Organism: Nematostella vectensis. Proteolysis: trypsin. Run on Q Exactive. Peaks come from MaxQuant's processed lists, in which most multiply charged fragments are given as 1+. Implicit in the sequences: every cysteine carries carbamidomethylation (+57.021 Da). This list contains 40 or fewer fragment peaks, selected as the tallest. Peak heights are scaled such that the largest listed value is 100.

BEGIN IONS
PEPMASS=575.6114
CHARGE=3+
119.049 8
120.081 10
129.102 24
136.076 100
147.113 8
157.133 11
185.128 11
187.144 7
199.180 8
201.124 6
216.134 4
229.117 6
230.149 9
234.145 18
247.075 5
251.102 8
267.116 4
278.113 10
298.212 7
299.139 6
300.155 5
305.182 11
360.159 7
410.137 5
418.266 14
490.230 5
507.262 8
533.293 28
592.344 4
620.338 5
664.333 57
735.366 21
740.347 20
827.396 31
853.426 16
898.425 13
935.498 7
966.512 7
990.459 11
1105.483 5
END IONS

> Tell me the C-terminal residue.
Lysine [K].

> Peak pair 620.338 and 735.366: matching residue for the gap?
It works out to 115.028, which fits aspartate (D) (residue mass 115.027).

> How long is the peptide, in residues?
Its length is 14 residues.

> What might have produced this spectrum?
TKYNIDYYMDLASK
Match confidence: 0.99
Next best: -

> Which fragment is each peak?
129.102 y1-H2O, 136.076 Imm-Y, 147.113 y1, 157.133 internal LA-CO, 185.128 internal LA, 201.124 y4-NH3^2, 216.134 y2-H2O, 229.117 internal ID, 230.149 b2, 234.145 y2, 247.075 internal MD, 278.113 internal YN, 300.155 internal DLA, 305.182 y3, 360.159 internal MDL, 410.137 internal YMD, 418.266 y4, 490.230 b4-NH3, 533.293 y5, 592.344 a5, 620.338 b5, 664.333 y6, 735.366 b6, 827.396 y7, 898.425 b7, 990.459 y8, 1105.483 y9

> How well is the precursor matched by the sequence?
The computed m/z is 575.6115; the error is therefore -0.2 ppm.

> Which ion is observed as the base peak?
You are looking at Imm-Y at m/z 136.076, which corresponds to the immonium ion of tyrosine.

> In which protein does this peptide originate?
Pyruvate carboxylase (NEMVEDRAFT_v1g178585, A7RIZ1), residues 734 to 747.

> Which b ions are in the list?
b2, b5, b6 and b7.